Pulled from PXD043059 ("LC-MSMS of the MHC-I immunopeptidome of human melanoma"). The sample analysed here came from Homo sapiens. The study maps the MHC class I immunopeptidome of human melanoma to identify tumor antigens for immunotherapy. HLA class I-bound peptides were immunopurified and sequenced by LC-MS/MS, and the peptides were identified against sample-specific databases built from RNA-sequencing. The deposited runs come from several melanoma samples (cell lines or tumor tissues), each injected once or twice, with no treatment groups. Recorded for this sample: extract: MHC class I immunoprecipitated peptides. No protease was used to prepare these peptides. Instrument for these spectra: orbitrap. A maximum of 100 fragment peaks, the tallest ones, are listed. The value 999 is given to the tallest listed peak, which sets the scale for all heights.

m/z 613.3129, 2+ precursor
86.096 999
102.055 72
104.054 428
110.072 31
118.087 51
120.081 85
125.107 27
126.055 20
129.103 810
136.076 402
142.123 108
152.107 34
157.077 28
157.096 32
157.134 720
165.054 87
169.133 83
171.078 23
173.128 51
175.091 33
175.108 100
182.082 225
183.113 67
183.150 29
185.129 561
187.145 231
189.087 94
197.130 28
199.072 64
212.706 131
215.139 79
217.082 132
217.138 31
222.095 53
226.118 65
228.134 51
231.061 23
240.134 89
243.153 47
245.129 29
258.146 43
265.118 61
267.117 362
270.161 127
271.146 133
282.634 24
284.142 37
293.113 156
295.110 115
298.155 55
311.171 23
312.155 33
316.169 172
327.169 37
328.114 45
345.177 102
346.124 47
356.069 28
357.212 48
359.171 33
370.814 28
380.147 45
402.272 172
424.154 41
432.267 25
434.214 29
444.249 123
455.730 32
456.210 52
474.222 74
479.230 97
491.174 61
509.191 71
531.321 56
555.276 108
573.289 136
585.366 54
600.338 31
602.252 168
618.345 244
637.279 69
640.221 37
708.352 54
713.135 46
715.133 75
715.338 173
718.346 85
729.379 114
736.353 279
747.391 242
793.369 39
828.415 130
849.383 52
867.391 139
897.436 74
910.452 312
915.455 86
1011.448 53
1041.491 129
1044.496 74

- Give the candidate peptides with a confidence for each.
  ALMYESEKVGV
Conf.: high, 99%

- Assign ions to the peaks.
  86.096,imm. L/I
102.055,imm. E
104.054,imm. M
118.087,y1
136.076,imm. Y
157.096,y2-H2O
157.134,a2
175.108,y2
185.129,b2
189.087,internal ES-CO
199.072,internal ES-H2O
217.082,internal ES
240.134,internal EK-H2O
258.146,internal EK
265.118,internal YE-CO
267.117,internal MY-CO
293.113,internal YE
295.110,internal MY
298.155,b3-H2O
316.169,b3
327.169,internal SEK-H2O
328.114,internal ESE-H2O
345.177,internal SEK
346.124,internal ESE
357.212,internal EKV
380.147,internal YES
402.272,y4
424.154,internal MYE
444.249,internal SEKV
455.730,y8^2
474.222,internal ESEK
479.230,b4
509.191,internal YESE
600.338,y6-H2O
618.345,y6
729.379,y7-H2O
747.391,y7
910.452,y8
1041.491,y9

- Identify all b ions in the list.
  b2, b3 and b4.

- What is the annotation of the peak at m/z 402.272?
  m/z 402.272 is y4: the last 4 residues (KVGV), charge 1+.

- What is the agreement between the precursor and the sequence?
  m/z (calc) = 613.3103; error = +4.3 ppm.